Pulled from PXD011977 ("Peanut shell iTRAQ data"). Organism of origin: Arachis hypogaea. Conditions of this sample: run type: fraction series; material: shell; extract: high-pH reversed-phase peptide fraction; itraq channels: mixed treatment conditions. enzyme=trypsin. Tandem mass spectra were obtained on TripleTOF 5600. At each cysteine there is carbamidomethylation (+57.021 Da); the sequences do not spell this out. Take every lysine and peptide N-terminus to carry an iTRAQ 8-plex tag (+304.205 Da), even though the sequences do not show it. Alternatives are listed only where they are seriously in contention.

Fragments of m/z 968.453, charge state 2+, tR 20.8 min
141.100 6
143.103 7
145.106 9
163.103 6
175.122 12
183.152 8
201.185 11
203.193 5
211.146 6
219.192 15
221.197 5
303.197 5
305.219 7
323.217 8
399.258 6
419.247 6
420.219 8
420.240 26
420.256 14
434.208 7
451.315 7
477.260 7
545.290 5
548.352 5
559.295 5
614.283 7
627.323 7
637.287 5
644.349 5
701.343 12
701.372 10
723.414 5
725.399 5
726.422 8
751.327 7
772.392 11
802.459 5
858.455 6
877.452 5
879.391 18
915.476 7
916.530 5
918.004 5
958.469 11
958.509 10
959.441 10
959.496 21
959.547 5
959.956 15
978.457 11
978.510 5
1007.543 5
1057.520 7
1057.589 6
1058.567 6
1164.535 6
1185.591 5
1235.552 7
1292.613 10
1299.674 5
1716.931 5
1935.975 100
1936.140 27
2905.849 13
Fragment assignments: {"y1": 175.122, "y4": 434.208, "y6": 644.349, "y7": 701.372, "y8": 772.392, "y9": 958.469, "y10": 1057.520, "y11": 1185.591, "y12": 1299.674, "b1": 420.240, "b2": 477.260, "b3": 637.287, "b4": 751.327, "b5": 879.391, "b6": 978.457, "b7": 1164.535, "b8": 1235.552, "b9": 1292.613, "y6-NH3": 627.323, "p-H2O++": 959.441, "p-NH3++": 959.956}
Interpretation: DGCNQVWAGPLSGDR - 99%
Mods: only the fixed ones
Chemical formula: C74[13C]7H126N25[15N]O27S
Theoretical neutral mass: 1934.9212 Da
Observed mass: 1934.891 Da